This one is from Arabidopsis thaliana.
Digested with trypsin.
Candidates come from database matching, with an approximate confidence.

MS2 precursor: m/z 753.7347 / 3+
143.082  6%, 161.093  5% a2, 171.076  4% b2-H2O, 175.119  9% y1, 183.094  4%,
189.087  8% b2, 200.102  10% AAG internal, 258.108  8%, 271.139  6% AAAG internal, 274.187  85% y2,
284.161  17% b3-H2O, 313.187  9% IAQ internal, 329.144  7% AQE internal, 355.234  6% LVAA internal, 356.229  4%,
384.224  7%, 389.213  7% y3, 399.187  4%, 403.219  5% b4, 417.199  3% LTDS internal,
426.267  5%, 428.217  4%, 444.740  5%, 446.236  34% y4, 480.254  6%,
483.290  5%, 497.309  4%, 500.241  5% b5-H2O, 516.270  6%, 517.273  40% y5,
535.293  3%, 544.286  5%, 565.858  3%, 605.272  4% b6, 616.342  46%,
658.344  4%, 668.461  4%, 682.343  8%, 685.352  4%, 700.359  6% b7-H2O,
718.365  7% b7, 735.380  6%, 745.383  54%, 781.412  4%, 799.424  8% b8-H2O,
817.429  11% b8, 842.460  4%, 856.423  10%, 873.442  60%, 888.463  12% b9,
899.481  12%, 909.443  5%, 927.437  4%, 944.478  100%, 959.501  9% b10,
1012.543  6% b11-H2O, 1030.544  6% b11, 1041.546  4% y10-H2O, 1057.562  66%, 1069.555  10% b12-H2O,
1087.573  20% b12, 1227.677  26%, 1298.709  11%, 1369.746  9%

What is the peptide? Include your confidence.
STLTDSLVAAAGIIAQETAGDVR
Match confidence: 99%